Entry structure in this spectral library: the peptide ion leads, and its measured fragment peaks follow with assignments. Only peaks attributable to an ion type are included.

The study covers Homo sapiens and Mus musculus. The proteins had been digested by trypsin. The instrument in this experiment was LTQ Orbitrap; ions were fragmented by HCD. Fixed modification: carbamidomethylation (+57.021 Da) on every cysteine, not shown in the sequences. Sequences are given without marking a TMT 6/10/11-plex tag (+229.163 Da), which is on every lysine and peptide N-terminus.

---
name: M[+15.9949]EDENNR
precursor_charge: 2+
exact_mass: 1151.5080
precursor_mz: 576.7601
mz: [112.087, 158.092, 175.119, 230.170, 272.135, 289.161, 386.178, 403.204, 442.249, 514.236, 532.246, 544.761, 557.276, 621.273, 630.246, 647.272, 686.318, 750.316, 758.303, 776.314, 800.360, 914.404]
int: [0.021, 0.029, 0.108, 0.085, 0.041, 0.020, 0.026, 0.067, 0.037, 0.016, 0.197, 1.000, 0.208, 0.018, 0.011, 0.058, 0.086, 0.011, 0.018, 0.071, 0.071, 0.022]
assignment: ["imm R-NH3", "y1-NH3", "y1", "cleaved tag", "y2-NH3", "y2", "y3-NH3", "y3", "b2-CH4SO", "y4-H2O", "y4", "p-CH4SO 2+", "b3-CH4SO", "b3", "y5-NH3", "y5", "b4-CH4SO", "b4", "y6-H2O", "y6", "b5-CH4SO", "b6-CH4SO"]
Reliability: 0.99

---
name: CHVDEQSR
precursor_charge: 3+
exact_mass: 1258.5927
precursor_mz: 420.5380
mz: [110.071, 112.087, 158.092, 175.119, 209.139, 215.103, 217.082, 230.170, 237.134, 240.098, 245.077, 245.124, 258.108, 262.151, 264.134, 362.206, 371.181, 372.199, 373.135, 373.183, 390.202, 499.265, 501.241, 519.252, 527.260, 616.268, 634.278, 733.346]
int: [1.000, 0.111, 0.306, 0.697, 0.100, 0.050, 0.134, 0.643, 0.055, 0.096, 0.119, 0.165, 0.046, 0.131, 0.121, 0.611, 0.101, 0.048, 0.053, 0.113, 0.977, 0.442, 0.132, 0.388, 0.523, 0.053, 0.479, 0.108]
assignment: ["imm H", "imm R-NH3", "y1-NH3", "y1", "int(HV-CO)", "int(VD)", "int(DE-CO)", "cleaved tag", "int(HV)", "int(EQ-H2O)", "int(DE)", "y2-NH3", "int(EQ)", "y2", "b2 2+", "a1", "b4 2+", "y3-H2O", "int(DEQ)", "y3-NH3", "b1", "a2", "y4-H2O", "y4", "b2", "y5-H2O", "y5", "y6"]
Reliability: 0.99

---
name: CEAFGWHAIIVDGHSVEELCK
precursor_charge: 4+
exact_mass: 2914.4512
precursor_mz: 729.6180
mz: [110.071, 120.081, 157.133, 159.092, 167.093, 181.108, 185.128, 195.087, 209.103, 225.098, 230.170, 264.109, 282.119, 298.212, 310.114, 322.187, 376.276, 381.188, 390.201, 397.146, 491.249, 519.243, 536.306, 559.257, 562.285, 590.281, 594.776, 649.390, 651.318, 707.860, 709.354, 737.349, 760.422, 778.432, 794.370, 889.464, 907.475, 952.453, 980.448, 1006.544, 1093.574]
int: [1.000, 0.044, 0.030, 0.295, 0.061, 0.050, 0.049, 0.066, 0.115, 0.037, 0.223, 0.050, 0.067, 0.032, 0.032, 0.047, 0.203, 0.040, 0.060, 0.027, 0.035, 0.161, 0.371, 0.419, 0.045, 0.230, 0.451, 0.191, 0.200, 0.076, 0.066, 0.213, 0.036, 0.150, 0.611, 0.051, 0.212, 0.301, 0.434, 0.093, 0.121]
assignment: ["imm H", "imm F", "int(AI-CO)", "imm W", "int(GH-CO)", "int(HA-CO)", "int(AI)", "int(GH)", "int(HA)", "int(HS)", "cleaved tag", "int(GHS-H2O)", "int(GHS)", "int(AII)", "int(DGH)", "int(HAI)", "y1", "int(GHSV)", "b1", "int(DGHS)", "a2", "b2", "y2", "b7 2+", "a3", "b3", "b8 2+", "y3", "b9 2+", "b10 2+", "a4", "b4", "y4-H2O", "y4", "b5", "y5-H2O", "y5", "a6", "b6", "y6", "y7"]
Reliability: 0.99

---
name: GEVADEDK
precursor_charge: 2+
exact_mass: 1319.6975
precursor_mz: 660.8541
mz: [230.170, 259.196, 287.191, 376.275, 388.239, 416.234, 487.307, 491.302, 515.302, 558.344, 586.339, 602.333, 620.344, 701.365, 735.371, 802.414, 806.407, 830.407, 905.475, 945.434, 1034.515]
int: [1.000, 0.056, 0.146, 0.607, 0.279, 0.598, 0.194, 0.126, 0.313, 0.041, 0.154, 0.040, 0.275, 0.550, 0.123, 0.050, 0.175, 0.122, 0.101, 0.356, 0.031]
assignment: ["cleaved tag", "a1", "b1", "y1", "a2", "b2", "a3", "y2", "b3", "a4", "b4", "y3-H2O", "y3", "b5", "y4", "a6", "y5", "b6", "y6", "b7", "y7"]
Reliability: 0.99

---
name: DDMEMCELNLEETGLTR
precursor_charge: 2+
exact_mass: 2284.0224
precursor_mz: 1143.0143
mz: [112.087, 133.043, 158.092, 175.119, 200.139, 215.139, 228.134, 230.170, 243.134, 259.140, 272.160, 276.166, 290.080, 292.078, 339.166, 345.197, 357.176, 376.117, 403.164, 421.121, 446.272, 460.224, 547.319, 563.269, 591.264, 676.361, 692.312, 720.306, 805.404, 823.352, 851.347, 918.488, 983.382, 1011.377, 1015.504, 1032.531, 1033.533, 1112.425, 1134.511, 1140.420, 1145.615, 1146.617, 1253.503, 1254.506, 1274.656, 1275.660, 1367.545, 1368.547, 1434.684, 1435.688, 1565.726]
int: [0.036, 0.048, 0.092, 0.322, 0.040, 0.047, 0.098, 0.330, 0.044, 0.144, 0.044, 0.066, 0.122, 0.039, 0.036, 0.302, 0.054, 0.036, 0.051, 0.067, 0.111, 1.000, 0.257, 0.064, 0.232, 0.163, 0.225, 0.585, 0.062, 0.067, 0.275, 0.073, 0.135, 0.161, 0.061, 0.065, 0.065, 0.101, 0.039, 0.301, 0.118, 0.120, 0.086, 0.100, 0.045, 0.062, 0.090, 0.118, 0.056, 0.092, 0.041]
assignment: ["imm R-NH3", "imm C(cam)", "y1-NH3", "y1", "int(LN-CO)", "int(LT)", "int(LN)", "cleaved tag", "int(EL)", "y2-NH3", "int(TGL)", "y2", "int(CE)", "int(MC)", "int(ELN-H2O)", "b1", "int(ELN)", "int(DME)", "int(CEL)", "int(EMC)", "y4", "b2", "y5", "a3", "b3", "y6", "a4", "b4", "y7", "a5", "b5", "y8", "a6", "b6", "y9-NH3", "y9", "y9 isotope", "a7", "p-NH3 2+", "b7", "y10", "y10 isotope", "b8", "b8 isotope", "y11", "y11 isotope", "b9", "b9 isotope", "y12", "y12 isotope", "y13"]
Reliability: 0.99